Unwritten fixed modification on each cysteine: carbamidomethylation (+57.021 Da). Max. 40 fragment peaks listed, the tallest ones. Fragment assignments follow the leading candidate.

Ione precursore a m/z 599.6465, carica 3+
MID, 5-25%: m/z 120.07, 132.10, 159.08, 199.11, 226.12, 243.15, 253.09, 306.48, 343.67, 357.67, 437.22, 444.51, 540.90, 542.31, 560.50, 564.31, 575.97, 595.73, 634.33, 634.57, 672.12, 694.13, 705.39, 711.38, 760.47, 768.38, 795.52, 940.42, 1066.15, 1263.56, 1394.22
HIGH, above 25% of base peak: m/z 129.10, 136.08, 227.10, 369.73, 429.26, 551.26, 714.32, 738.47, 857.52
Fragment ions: 120.07 [y1 +T], 760.47 [y7], 857.52 [y8 +P], 429.26 [y8^2], 542.31 [y10^2 +PE], 437.22 [b4], 551.26 [b5 +N], 714.32 [b6 +Y], 357.67 [b6^2], 940.42 [b8 +PE], 159.08 [a2], 199.11 [PE-CO internal], 227.10 [PE internal], 136.08 [Imm-Y]
Proposed peptide: DALHNYPEPATRKALT
ID confidence: 90%
Modifications: none; Precursor mass error: -2.2 ppm; Bonds covered: 6 of 15; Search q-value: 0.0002; Observed mass: 1795.918 Da; Residues whose order the peaks leave open: D1-H4, P7-E8, A10-L15

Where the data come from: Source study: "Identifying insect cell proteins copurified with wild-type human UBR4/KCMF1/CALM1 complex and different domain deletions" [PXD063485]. Organism of origin: Trichoplusia ni. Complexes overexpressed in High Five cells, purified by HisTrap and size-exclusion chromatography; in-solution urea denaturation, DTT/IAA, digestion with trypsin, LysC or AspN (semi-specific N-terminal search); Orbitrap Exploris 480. Sample conditions: strain: High Five cells; material: purified recombinant human UBR4/KCMF1/CALM1 complex with copurified insect proteins; extract: HisTrap affinity and size-exclusion purification. Cleavage enzyme: Asp-N. The instrument was Orbitrap Exploris 480, and the fragmentation method was HCD.